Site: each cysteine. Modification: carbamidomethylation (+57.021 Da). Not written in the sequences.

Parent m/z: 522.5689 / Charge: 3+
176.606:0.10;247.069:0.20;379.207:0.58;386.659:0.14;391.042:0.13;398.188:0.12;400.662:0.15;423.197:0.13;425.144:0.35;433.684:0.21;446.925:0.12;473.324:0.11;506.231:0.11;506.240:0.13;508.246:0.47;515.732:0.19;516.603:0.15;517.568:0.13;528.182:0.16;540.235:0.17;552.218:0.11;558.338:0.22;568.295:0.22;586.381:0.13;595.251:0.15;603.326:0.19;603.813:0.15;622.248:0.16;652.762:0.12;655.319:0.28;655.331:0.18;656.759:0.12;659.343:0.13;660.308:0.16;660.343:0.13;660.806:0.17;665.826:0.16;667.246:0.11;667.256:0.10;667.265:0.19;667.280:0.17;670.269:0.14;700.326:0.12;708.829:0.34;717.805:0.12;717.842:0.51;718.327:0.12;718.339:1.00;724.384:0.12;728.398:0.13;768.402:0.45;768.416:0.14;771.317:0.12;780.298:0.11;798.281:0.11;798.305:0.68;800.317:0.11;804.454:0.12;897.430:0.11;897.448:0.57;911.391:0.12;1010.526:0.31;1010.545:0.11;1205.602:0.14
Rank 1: MDDGHLEIFEGFR (0.99)
Modified residues: none
Precursor error: -8.4 ppm
Matched intensity: 35%
Backbone bonds with an ion: 7 of 12
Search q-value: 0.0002
Protein's organism: Candidatus Lokiarchaeum
Precursor neutral mass: 1564.685 Da
Order not shown by the fragments: D2-H5, G11-R13
What each peak is: [(379.207, "y3"), (508.246, "y4"), (655.319, "y5"), (768.402, "y6"), (897.448, "y7"), (1010.526, "y8"), (717.842, "y12 2+"), (798.305, "b7"), (911.391, "b8"), (708.829, "y12-H2O 2+"), (780.298, "b7-H2O"), (423.197, "DGHL internal")]

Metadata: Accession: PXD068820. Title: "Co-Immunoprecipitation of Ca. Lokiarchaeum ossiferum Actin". Sample organism: Candidatus Lokiarchaeum ossiferum. Conditions of this sample: material: formaldehyde-crosslinked cell lysate; treatment: anti-Lokiactin antibody pull-down; extract: immunoprecipitation, on-bead digest. The sample was digested using trypsin. Instrument of acquisition: timsTOF HT.